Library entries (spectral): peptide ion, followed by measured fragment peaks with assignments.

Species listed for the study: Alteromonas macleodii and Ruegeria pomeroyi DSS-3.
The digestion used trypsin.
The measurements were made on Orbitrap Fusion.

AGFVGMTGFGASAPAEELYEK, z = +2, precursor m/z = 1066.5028
(219.149, 9)
(231.112, 12)
(258.145, 11) [y(2)-H2O]
(259.144, 9)
(276.133, 57) [b(3)]
(290.116, 9) [GMT internal]
(298.140, 17) [PAE internal]
(304.165, 8) [GFV internal]
(305.161, 11)
(314.150, 17)
(333.155, 15) [GFGA internal]
(347.207, 18)
(371.172, 10)
(387.202, 10)
(388.199, 9)
(404.230, 17) [a(5)]
(413.218, 13)
(427.182, 26) [PAEE internal]
(432.224, 19) [b(5)]
(439.218, 26) [y(3)]
(487.266, 13)
(515.262, 9)
(535.272, 10) [y(4)-NH3]
(540.266, 20) [PAEEL internal]
(552.302, 24) [y(4)]
(563.264, 9) [b(6)]
(681.342, 21) [y(5)]
(703.324, 20) [b(8)-H2O]
(810.386, 10) [y(6)]
(832.373, 10)
(850.387, 9) [b(9)-H2O]
(978.476, 100) [y(8)]
(1049.513, 29) [y(9)]
(1136.543, 43) [y(10)]
(1207.582, 18) [y(11)]
(1264.604, 62) [y(12)]
(1411.672, 20) [y(13)]
(1468.694, 45) [y(14)]
(1569.742, 36) [y(15)]
(1757.805, 20) [y(17)]
Assignment confidence: very high

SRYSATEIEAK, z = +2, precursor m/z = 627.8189
(152.057, 2)
(175.119, 4)
(183.076, 1) [EA-H2O internal]
(200.139, 11) [y(2)-H2O]
(201.087, 2) [EA internal]
(201.124, 5) [y(2)-NH3]
(215.139, 2) [EI-CO internal]
(218.150, 69) [y(2)]
(227.114, 13) [b(2)-NH3]
(243.133, 6) [EI internal]
(244.140, 6) [b(2)]
(329.182, 24) [y(3)-H2O]
(347.193, 13) [y(3)]
(380.175, 3)
(389.179, 8) [b(7)-H2O(2+)]
(390.177, 2) [b(3)-NH3]
(398.186, 5) [b(7)(2+)]
(404.226, 1)
(440.729, 2)
(454.727, 3) [b(8)(2+)]
(460.275, 9) [y(4)]
(494.236, 2) [b(4)]
(565.276, 6) [b(5)]
(618.820, 6) [precursor-H2O(2+)]
(648.306, 7) [b(6)-H2O]
(666.321, 11) [b(6)]
(751.339, 3)
(767.367, 11) [a(7)]
(777.355, 3) [b(7)-H2O]
(795.362, 100) [b(7)]
(848.432, 4) [y(8)]
(880.452, 9) [a(8)]
(908.445, 33) [b(8)]
(993.487, 3) [y(9)-H2O]
(1009.494, 28) [a(9)]
(1037.488, 73) [b(9)]
(1080.533, 14) [a(10)]
(1108.523, 18) [b(10)]
(1125.541, 3)
(1126.541, 7)
Assignment confidence: very high

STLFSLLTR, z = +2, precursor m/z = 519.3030
(157.133, 5)
(159.091, 5)
(161.092, 18) [a(2)]
(165.102, 5)
(167.055, 14)
(171.076, 21) [b(2)-H2O]
(175.119, 32) [y(1)]
(187.071, 6)
(187.144, 7) [TL-CO internal]
(189.086, 23) [b(2)]
(197.128, 6) [TL-H2O internal]
(199.180, 21) [LL-CO internal]
(201.123, 14) [SL internal]
(215.139, 13) [TL internal]
(227.175, 5) [LL internal]
(233.165, 17) [LF-CO internal]
(259.139, 11) [y(2)-NH3]
(261.159, 4) [LF internal]
(272.171, 5)
(276.133, 6)
(276.166, 5) [y(2)]
(284.161, 38) [b(3)-H2O]
(299.061, 49)
(300.155, 4)
(330.179, 6)
(342.202, 13)
(344.976, 12)
(389.248, 19) [y(3)]
(415.032, 4)
(472.285, 11)
(486.301, 12)
(495.833, 13)
(502.334, 17) [y(4)]
(585.376, 7)
(589.367, 89) [y(5)]
(601.324, 5)
(698.452, 6)
(736.432, 100) [y(6)]
(813.490, 27)
(849.518, 48) [y(7)]
Assignment confidence: very high